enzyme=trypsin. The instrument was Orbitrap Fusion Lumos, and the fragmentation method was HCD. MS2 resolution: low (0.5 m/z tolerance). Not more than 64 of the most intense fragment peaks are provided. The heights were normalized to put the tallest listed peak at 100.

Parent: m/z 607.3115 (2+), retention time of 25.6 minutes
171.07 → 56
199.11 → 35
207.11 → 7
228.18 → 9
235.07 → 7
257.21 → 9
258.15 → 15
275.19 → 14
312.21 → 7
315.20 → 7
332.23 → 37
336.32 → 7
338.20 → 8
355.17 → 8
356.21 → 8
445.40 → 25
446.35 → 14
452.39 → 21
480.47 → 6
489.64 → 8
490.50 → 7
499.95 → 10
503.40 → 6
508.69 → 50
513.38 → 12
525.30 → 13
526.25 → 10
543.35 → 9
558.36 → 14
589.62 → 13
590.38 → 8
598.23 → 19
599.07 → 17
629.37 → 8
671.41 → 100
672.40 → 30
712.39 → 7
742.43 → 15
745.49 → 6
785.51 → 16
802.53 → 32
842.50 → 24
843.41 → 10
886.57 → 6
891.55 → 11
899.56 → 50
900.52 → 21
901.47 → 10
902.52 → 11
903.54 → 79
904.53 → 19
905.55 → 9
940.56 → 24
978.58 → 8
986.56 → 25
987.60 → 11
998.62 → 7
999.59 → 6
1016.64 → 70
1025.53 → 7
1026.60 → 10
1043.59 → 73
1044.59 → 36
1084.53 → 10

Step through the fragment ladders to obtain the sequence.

Precursor m/z 607.3115 at 2+ works out to 1212.608 Da neutral mass.

The y ladder begins at 19.018 (water plus a proton) and is read from the C-terminus:
y2 275.19: +256.17 = perhaps K/Q + K/Q
y3 332.23: +57.04 = G
y4 445.40: +113.17 = L/I
y6 671.41: +226.01 = perhaps E + P, or L/I + L/I (order unknown)
y7 785.51: +114.10 = N
y8 842.50: +56.99 = G
y9 899.56: +57.06 = G
y10 986.56: +87.00 = S
y11 1043.59: +57.03 = G
Going from the last y ion to the whole peptide (MH+): 170.03 = perhaps A + V, or G + L/I (order unknown)

From a start of one proton (1.007), the b ions read from the N-terminal end:
b2 171.07: +170.06 = perhaps A + V, or G + L/I (order unknown)
b3 228.18: +57.11 = G
b? 543.35: +315.17 = perhaps E + W (order unknown)

That gives (170.06 Da)GSGGN(226.01 Da)LG(256.17 Da); these steps do not settle the rest. L = Leu or Ile.

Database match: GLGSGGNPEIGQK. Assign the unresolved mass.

170.06: GL, 170.106 by calculation
226.01: PE, 226.095 by calculation
256.17: QK, 256.154 by calculation
Calculated mass 1212.610 Da; observed 1212.608 Da.

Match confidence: almost certain
Explained peaks: 671.41 = y_6 | 1043.59 = y_11 | 171.07 = b_2 | 899.56 = y_9 | 332.23 = y_3 | 1044.59 = y_11 13C | 672.40 = y_6 13C | 445.40 = y_4 | 986.56 = y_10 | 842.50 = y_8 | 900.52 = y_9 13C | 598.23 = precursor-H2O²⁺ | 785.51 = y_7 | 258.15 = y_2-NH3 | 275.19 = y_2 | 525.30 = b_7-H2O | 987.60 = y_10 13C | 843.41 = y_8 13C | 543.35 = b_7 | 257.21 = y_2-H2O | 228.18 = b_3 | 1025.53 = y_11-H2O | 336.32 = y_6²⁺